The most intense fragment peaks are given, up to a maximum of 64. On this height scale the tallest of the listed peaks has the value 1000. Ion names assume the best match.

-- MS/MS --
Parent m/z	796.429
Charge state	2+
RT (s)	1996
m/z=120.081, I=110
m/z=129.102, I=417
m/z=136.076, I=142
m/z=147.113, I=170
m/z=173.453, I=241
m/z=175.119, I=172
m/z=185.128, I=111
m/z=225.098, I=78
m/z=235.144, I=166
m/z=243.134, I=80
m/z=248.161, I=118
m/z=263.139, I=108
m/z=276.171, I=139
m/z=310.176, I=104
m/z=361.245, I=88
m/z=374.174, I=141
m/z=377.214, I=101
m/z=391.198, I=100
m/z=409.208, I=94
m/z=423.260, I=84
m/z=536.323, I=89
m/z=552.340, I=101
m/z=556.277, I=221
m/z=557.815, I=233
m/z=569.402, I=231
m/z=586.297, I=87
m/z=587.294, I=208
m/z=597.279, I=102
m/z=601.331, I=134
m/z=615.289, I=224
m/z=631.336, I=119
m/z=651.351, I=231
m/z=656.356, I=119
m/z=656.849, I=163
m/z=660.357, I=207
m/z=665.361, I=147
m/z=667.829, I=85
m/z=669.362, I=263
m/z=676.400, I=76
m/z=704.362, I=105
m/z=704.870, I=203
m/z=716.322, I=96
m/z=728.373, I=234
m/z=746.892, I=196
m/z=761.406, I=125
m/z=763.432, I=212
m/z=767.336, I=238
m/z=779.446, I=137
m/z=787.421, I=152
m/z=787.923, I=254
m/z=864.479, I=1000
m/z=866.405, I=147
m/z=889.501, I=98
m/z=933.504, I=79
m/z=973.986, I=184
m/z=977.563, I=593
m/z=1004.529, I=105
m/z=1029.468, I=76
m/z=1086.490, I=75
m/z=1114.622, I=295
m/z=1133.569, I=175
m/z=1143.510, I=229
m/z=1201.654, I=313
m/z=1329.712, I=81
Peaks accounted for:
mz,ion
175.119,y(1) +R
377.214,y(3) +TT
676.400,y(6) +SVI
763.432,y(7) +S
864.479,y(8) +T
977.563,y(9) +I
1114.622,y(10) +H
557.815,y(10)²⁺
1201.654,y(11) +S
601.331,y(11)²⁺
1329.712,y(12) +Q
665.361,y(12)²⁺
746.892,y(13)²⁺ +Y
263.139,b(2) +VY
391.198,b(3) +Q
615.289,b(5) +SH
728.373,b(6) +I
656.356,y(12)-H2O²⁺
656.849,y(12)-NH3²⁺
374.174,b(3)-NH3
597.279,b(5)-H2O
235.144,a(2)
587.294,a(5)
787.421,precursor-H2O²⁺
225.098,internal SH
136.076,immonium Y
787.923,precursor-H2O²⁺+i
Suggested sequence: VYQSHITSSVITTR
Certainty: almost certain
Alternative assignments: none close
Theoretical neutral mass: 1590.8366 Da; Explained intensity: 51%; Protein: Uncharacterized protein (SMUL_2207, A0AA86AMD3); Species: Sulfurospirillum multivorans; Precursor neutral mass: 1590.843 Da; Residues whose order the peaks leave open: S9-I11

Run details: Species listed for the study: Sulfurospirillum multivorans and Sulfurospirillum cavolei NBRC 109482. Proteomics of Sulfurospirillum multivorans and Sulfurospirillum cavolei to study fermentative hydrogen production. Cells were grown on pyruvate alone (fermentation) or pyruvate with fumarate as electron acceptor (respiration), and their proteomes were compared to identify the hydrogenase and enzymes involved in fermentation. Sample details: material: cells; extract: crude extract, short SDS gel cleanup. Digest: trypsin. Instrument and fragmentation method: Orbitrap Fusion, HCD.